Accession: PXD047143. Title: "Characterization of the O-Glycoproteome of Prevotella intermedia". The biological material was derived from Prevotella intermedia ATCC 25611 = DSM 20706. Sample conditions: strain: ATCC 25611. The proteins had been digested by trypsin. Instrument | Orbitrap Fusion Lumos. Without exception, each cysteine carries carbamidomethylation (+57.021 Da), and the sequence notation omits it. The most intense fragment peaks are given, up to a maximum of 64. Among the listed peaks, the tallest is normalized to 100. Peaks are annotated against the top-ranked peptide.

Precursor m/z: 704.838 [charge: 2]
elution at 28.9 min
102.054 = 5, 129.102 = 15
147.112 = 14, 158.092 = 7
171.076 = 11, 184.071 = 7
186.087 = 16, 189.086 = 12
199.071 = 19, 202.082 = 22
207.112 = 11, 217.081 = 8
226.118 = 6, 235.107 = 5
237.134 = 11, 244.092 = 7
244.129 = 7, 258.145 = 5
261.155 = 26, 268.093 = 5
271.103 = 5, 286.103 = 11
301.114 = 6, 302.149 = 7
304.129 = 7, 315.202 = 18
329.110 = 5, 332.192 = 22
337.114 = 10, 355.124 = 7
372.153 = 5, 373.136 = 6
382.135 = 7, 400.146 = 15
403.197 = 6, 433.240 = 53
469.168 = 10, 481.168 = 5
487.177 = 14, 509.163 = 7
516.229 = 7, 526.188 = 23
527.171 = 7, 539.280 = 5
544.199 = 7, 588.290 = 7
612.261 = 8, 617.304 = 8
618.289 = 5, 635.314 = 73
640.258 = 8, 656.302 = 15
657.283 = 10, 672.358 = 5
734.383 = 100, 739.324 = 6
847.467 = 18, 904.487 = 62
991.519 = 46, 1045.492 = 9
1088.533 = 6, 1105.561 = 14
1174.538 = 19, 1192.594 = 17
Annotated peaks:
mz,ion
734.383,y6
635.314,y5
904.487,y8
433.240,y4
991.519,y9
261.155,y2
332.192,y3
202.082,internal-SN
199.071,b2-H2O
847.467,y7
1192.594,y11
186.087,internal-AN
400.146,b4-H2O
129.102,y1-H2O
487.177,b5-H2O
147.112,y1
1105.561,y10
189.086,a2
286.103,b3-H2O
657.283,b7-H2O
217.081,b2
617.304,y5-H2O
302.149,internal-VW[Oxidation]
304.129,internal-W[Oxidation]T
158.092,internal-AN-CO
244.129,y2-NH3
184.071,internal-SN-H2O
588.290,y11-NH3++
544.199,b6-H2O
1088.533,y10-NH3
403.197,internal-VW[Oxidation]T
102.054,a1
258.145,internal-SGI
618.289,y5-NH3
Peptide call: ESSNSGIVW[Oxidation]TANK 0.90
Elemental formula: C59H93N17O23 | Calculated monoisotopic mass: 1407.6630 Da | Share of listed intensity explained: 72% | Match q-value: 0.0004 | Neutral mass: 1407.661 Da | Residues whose order the peaks leave open: E1-S2